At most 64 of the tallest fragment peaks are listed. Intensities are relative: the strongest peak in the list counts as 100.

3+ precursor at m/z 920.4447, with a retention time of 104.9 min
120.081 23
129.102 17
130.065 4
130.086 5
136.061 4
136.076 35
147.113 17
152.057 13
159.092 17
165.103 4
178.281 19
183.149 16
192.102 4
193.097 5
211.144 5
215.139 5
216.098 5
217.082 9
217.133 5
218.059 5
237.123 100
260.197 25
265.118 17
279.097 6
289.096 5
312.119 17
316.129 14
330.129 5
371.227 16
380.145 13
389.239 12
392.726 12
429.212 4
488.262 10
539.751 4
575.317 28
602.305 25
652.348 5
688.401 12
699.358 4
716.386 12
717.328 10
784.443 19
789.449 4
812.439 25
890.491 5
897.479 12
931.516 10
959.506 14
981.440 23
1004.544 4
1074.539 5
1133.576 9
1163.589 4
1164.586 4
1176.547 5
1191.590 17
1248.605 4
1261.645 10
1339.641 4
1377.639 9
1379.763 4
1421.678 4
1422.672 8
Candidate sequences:
1) TYDPFSRNPLFC[+57.0215]GAENTTLWELK	near certain
Chemical formula: C125H183N31O38S; Calculated mass: 2758.3061 Da; Explained intensity: 68%; Bonds covered: 16 of 22; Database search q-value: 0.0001; From protein: CCAAT/enhancer-binding protein zeta (Cebpz, P53569); Position in protein: 696-718; Species: Mus musculus; Neutral mass: 2758.312 Da
Marked peaks: y1 147.113, y2 260.197, y3 389.239, y4 575.317, y5 688.401, y6 789.449, y7 890.491, y8 1004.544, y9 1133.576, y11 1261.645, y12 1421.678, b2 265.118, b3 380.145, b8 981.440, b9²⁺ 539.751, b10 1191.590, y1-H2O 129.102, y1-NH3 130.086, y3-H2O 371.227, a2 237.123, a10 1163.589, internal PL-CO 183.149, internal PL 211.144, internal TL 215.139, internal NT 216.098, internal C[+57.0215]G 218.059, internal YD 279.097, internal C[+57.0215]GA 289.096, internal WE 316.129, internal LWE 429.212, internal PFSR 488.262, internal PFSRN 602.305, internal PFSRNP 699.358, imm. F 120.081, imm. Y 136.076, imm. W 159.092, a10 13C 1164.586

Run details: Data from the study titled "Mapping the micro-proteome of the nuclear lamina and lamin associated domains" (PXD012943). Sample species: Mus musculus. Nuclei isolated, lysed in urea, trypsin digested, biotinylated peptides enriched with anti-biotin antibody (BioSITe), C18 desalted; nanoLC-MS/MS on Orbitrap Fusion Lumos, 95 min gradient, HCD. The peptides come from proteins digested with trypsin. Method used for fragmentation: HCD.